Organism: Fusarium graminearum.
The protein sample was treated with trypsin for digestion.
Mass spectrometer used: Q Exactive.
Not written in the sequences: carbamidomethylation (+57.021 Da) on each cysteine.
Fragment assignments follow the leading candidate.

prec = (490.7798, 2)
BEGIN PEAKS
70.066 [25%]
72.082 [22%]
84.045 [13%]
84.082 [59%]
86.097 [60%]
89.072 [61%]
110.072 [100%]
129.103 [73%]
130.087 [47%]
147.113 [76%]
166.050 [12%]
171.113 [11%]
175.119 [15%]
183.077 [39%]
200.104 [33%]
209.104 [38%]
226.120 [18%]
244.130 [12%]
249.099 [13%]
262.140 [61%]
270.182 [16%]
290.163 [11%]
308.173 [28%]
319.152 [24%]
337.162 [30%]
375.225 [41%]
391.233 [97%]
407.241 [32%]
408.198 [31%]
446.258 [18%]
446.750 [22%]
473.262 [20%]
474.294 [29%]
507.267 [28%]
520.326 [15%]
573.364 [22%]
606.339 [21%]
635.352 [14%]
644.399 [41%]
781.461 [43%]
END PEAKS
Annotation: 72.082 (imm V), 84.045 (imm Q-17), 84.082 (imm K-17), 86.097 (imm L/I), 110.072 (imm H), 129.103 (y1-18), 130.087 (y1-17), 147.113 (y1), 171.113 (internal-AV), 183.077 (b2-17), 200.104 (b2), 209.104 (internal-HA), 244.130 (y2-18), 262.140 (y2), 270.182 (internal-AVV), 308.173 (internal-HAV), 319.152 (b3-18), 337.162 (b3), 375.225 (y3), 391.233 (y7^2+), 407.241 (internal-HAVV), 408.198 (b4), 446.258 (y8-18^2+), 446.750 (y8-17^2+), 474.294 (y4), 507.267 (b5), 573.364 (y5), 606.339 (b6), 644.399 (y6), 781.461 (y7)
Ranking: {"AQHAVVLDK": "99%"}
Modified residues: none
Calculated monoisotopic mass: 979.5451 Da
Matched intensity: 85%
Source protein: 40S ribosomal protein S25 (FUG_LOCUS355982, A0A2H3FH46)
Observed mass: 979.545 Da
Residues whose order the peaks leave open: A1-Q2